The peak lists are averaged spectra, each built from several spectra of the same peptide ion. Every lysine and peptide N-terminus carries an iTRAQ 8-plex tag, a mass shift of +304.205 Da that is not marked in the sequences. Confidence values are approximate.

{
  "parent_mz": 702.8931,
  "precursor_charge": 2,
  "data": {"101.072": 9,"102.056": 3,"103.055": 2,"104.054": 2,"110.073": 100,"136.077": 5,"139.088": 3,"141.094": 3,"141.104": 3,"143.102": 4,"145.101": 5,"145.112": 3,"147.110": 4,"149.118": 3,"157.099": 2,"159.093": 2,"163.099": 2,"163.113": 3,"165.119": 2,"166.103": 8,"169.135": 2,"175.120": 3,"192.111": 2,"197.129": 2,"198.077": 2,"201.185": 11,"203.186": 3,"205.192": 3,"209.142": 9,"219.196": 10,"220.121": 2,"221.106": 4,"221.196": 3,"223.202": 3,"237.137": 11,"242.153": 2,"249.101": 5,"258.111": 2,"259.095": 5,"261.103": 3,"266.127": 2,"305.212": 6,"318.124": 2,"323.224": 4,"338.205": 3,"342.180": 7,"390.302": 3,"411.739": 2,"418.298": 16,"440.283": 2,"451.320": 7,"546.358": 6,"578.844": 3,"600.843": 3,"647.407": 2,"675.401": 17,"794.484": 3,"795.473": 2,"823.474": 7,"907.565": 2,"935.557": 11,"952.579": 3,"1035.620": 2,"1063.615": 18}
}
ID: LQEFLQHVS
Posterior probability: 0.99
PTMs: only the fixed ones
Calculated monoisotopic mass: 1403.7716 Da
Intensity explained: 59%
Bond coverage: 6 of 8
From protein: Glutamine transport ATP-binding protein GlnQ (glnQ, P10346)
Fragment matches: {"342.180": "y3", "418.298": "b1", "546.358": "b2", "675.401": "b3", "935.557": "b5", "1063.615": "b6", "600.843": "b7++", "390.302": "a1", "647.407": "a3", "907.565": "a5", "1035.620": "a6", "209.142": "int. HV-CO", "237.137": "int. HV", "242.153": "int. LQ", "258.111": "int. QE", "266.127": "int. QH", "101.072": "immonium Q", "102.056": "immonium E", "110.073": "immonium H", "305.212": "whole tag"}

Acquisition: Species of origin: Escherichia coli. The fragments were produced by HCD.